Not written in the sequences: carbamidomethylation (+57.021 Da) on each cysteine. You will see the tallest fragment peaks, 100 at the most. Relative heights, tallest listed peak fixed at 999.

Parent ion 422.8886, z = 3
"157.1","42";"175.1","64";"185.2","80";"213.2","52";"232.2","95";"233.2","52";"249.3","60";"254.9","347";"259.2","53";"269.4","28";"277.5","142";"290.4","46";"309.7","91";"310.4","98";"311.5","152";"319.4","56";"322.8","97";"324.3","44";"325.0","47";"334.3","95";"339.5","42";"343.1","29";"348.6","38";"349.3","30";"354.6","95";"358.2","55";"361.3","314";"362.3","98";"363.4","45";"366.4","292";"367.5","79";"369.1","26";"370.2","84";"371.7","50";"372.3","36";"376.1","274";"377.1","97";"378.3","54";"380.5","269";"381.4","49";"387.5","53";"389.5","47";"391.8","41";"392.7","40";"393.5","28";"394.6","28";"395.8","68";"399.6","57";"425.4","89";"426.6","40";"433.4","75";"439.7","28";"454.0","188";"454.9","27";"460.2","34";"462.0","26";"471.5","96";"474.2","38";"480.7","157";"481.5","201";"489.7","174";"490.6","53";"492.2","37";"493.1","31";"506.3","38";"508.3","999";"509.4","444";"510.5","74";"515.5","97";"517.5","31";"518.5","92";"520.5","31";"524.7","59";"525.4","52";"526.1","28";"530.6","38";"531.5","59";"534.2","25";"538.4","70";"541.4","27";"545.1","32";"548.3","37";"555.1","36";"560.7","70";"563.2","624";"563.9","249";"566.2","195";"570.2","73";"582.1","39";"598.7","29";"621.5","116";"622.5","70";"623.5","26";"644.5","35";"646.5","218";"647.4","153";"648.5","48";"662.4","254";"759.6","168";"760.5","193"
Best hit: M(ox)AKEGLLFEGR
P(correct): 0.99
Monoisotopic mass: 1265.6438 Da
Matched intensity: 34%
Backbone bonds with an ion: 4 of 10
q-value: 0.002
Explained peaks:
* 508.3 = y4
* 509.4 = y4 M+1
* 254.9 = y4(2+)
* 361.3 = y3
* 380.5 = b7(2+)
* 646.5 = b6
* 454.0 = b8(2+)
* 759.6 = b7
* 311.5 = y5(2+)
* 621.5 = y5
* 362.3 = y3 M+1
* 232.2 = y2
* 518.5 = b9(2+)

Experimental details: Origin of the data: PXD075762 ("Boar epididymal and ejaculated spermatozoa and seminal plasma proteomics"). The sample was prepared from Sus scrofa domesticus. Peptides were produced with trypsin as the protease. Run on LTQ Orbitrap Velos, fragmented with CID. Fragment tolerance: 0.5 m/z.